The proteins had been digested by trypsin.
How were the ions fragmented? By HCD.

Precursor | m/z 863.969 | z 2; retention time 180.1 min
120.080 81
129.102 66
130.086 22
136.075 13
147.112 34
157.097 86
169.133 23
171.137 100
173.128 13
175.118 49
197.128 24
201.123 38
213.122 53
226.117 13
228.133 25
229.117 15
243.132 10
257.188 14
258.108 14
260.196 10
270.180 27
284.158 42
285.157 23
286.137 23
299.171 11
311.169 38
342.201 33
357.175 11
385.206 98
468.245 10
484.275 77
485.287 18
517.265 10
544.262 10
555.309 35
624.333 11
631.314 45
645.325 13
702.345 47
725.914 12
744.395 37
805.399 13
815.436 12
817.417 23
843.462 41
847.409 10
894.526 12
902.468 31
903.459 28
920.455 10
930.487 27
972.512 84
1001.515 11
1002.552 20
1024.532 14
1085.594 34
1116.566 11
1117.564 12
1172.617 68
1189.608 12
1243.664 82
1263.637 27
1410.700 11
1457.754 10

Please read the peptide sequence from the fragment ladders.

For precursor m/z 863.969 and charge 2+: neutral mass 1725.923 Da.

The y series is read from the C-terminus and starts from water plus a proton (19.018):
y1 175.118: +156.100 = R
y 517.265: +342.147 = a gap, left open
y 631.314: +114.049 = N
y 744.395: +113.081 = L/I
y 843.462: +99.067 = V
y 972.512: +129.050 = E
y 1085.594: +113.082 = L/I
y 1172.617: +87.023 = S
y 1243.664: +71.047 = A
y 1457.754: +214.090 = a gap (could be D + V, in either order)
From the final y ion to the full peptide (MH+): 269.18 = a gap (could be L/I + R, in either order)

b ladder, read from the N-terminal end, beginning with a proton (1.007):
b 157.097: +156.090 = a gap (could be R, or G + V, in either order)
b 270.180: +113.083 = L/I
b 385.206: +115.026 = D
b 484.275: +99.069 = V
b 555.309: +71.034 = A

Partial sequence: [156.090]LDVASLEVLN[342.147]R. Leu and Ile weigh the same, so both are written L.

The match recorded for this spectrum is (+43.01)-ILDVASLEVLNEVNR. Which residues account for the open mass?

- (+43.01)-I: calculated 156.090, observed 156.090
- EVN: calculated 342.154, observed 342.147
Peptide mass: 1725.926 Da (calculated).

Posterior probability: 99%
Fragment assignments:
y1	175.118
y4	517.265
y5	631.314
y6	744.395
y7	843.462
y8	972.512
y9	1085.594
y10	1172.617
y11	1243.664
y13	1457.754
b1	157.097
b2	270.180
b3	385.206
b4	484.275
b5	555.309
b6-H2O	624.333
a1	129.102
int SL-CO	173.128
int SL	201.123
int LN	228.133
int LD	229.117
int LE	243.132
int DVA	286.137
int LEV	342.201
int LNE	357.175